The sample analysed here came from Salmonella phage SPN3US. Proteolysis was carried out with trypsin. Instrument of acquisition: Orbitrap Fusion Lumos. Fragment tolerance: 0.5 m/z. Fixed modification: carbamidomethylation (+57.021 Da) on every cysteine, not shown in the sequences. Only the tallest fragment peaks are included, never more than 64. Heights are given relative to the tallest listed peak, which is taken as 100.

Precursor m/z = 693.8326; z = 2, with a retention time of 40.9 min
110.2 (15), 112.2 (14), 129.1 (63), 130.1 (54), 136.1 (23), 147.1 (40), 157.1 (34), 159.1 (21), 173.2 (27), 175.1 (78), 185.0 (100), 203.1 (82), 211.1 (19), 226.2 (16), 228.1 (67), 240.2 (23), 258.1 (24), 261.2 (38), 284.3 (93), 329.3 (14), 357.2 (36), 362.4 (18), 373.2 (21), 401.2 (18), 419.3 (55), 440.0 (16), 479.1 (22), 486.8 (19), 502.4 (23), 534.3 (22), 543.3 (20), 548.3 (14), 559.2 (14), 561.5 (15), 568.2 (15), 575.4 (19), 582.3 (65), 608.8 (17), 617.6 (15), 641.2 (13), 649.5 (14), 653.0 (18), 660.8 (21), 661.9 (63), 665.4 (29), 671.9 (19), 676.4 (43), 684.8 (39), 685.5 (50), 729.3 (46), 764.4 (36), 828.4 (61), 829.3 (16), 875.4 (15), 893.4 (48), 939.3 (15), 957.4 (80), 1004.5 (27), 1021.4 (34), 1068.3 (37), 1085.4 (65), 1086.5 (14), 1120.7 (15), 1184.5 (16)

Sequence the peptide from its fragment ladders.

Precursor at m/z 693.8326 and 2+, hence neutral mass 1385.651 Da.

y ions: C-terminus first, starting mass water plus a proton (19.018):
y1 147.1: +128.1 = K/Q
y2 261.2: +114.1 = N
y4 419.3: +158.1 = a mass that would fit A + S, or G + T
y5 582.3: +163.0 = Y
y6 729.3: +147.0 = tentatively F, or M(+15.99)
y7 828.4: +99.1 = V
y8 957.4: +129.0 = E
y9 1085.4: +128.0 = K/Q
y10 1184.5: +99.1 = V
From: last y ion; to: whole peptide (MH+); difference: 202.2 = a mass that would fit A + M, or D + S, or T + T

The b-ion series, read from the N-terminus, with a start of 1.007 (one proton):
b2 203.1: +202.1 = a mass that would fit A + M, or D + S, or T + T
b? 559.2: +356.1 = a stretch of undetermined residues

Sequence with mass gaps: (202.1 Da)V(K/Q)EV(147.0 Da)Y(158.1 Da)N(K/Q).

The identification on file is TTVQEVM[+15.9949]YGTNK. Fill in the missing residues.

- TT: calculated 202.095, observed 202.1
- M[+15.9949]: calculated 147.035, observed 147.0
- GT: calculated 158.069, observed 158.1
Whole peptide: calculated 1385.650 Da, measured 1385.651.

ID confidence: secure
Annotation:
185.0  b2-H2O
284.3  b3-H2O
203.1  b2
957.4  y8
175.1  a2
1085.4  y9
582.3  y5
129.1  y1-H2O
828.4  y7
419.3  y4
729.3  y6
147.1  y1
684.8  precursor-H2O(2+)
261.2  y2
136.1  imm(Y)
534.3  y9-H2O(2+)
543.3  y9(2+)
401.2  y4-H2O
1184.5  y10
829.3  y7 13C
1086.5  y9 13C
559.2  b5